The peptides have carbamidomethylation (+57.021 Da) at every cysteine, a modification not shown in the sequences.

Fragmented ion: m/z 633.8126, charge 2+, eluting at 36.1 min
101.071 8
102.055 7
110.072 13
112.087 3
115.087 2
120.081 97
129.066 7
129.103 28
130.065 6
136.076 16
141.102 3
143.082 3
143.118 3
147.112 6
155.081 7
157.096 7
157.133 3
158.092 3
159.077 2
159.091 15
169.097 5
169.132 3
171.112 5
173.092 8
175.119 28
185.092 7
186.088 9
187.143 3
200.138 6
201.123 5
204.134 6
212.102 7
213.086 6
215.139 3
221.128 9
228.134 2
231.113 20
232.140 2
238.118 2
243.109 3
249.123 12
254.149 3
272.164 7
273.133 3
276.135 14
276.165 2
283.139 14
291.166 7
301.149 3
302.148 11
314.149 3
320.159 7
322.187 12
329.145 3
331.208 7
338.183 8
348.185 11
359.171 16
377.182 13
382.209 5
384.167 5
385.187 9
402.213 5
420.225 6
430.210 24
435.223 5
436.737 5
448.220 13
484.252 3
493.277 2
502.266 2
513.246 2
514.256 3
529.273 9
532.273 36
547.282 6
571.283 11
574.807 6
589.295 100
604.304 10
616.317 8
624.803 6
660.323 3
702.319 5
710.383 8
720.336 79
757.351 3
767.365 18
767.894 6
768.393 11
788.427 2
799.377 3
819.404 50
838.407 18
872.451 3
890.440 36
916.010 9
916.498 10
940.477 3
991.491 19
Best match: GAFTAVMGPSGSGK
Confidence in the match: 99%
Mods: none; Calculated mass: 1265.6074 Da; Error: +2.5 ppm; Share of listed intensity explained: 66%; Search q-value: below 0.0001; Protein's organism: Frankia alni
Marked peaks:
101.071 a2
120.081 imm. F
129.066 b2
129.103 y1-H2O
143.118 AV-CO internal
147.112 y1
155.081 GP internal
157.096 PS-CO internal
171.112 AV internal
173.092 TA internal
185.092 PS internal
204.134 y2
221.128 FT-CO internal
231.113 FT-H2O internal
249.123 FT internal
276.135 b3
291.166 y3
302.148 AFT-H2O internal
320.159 AFT internal
329.145 PSGS internal
348.185 y4
359.171 b4-H2O
377.182 b4
420.225 a5
430.210 b5-H2O
435.223 y5
448.220 b5
514.256 y6-H2O
529.273 b6-H2O
532.273 y6
547.282 b6
571.283 y7-H2O
589.295 y7
624.803 p-H2O^2+
660.323 b7-H2O
702.319 y8-H2O
720.336 y8
819.404 y9
890.440 y10
991.491 y11

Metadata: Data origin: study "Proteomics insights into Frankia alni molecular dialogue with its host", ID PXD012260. The sample comes from Frankia alni ACN14a. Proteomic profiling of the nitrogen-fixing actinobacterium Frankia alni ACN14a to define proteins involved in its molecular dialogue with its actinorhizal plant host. Sample conditions: strain: ACN14a. Protease used: trypsin. Recorded on Q Exactive.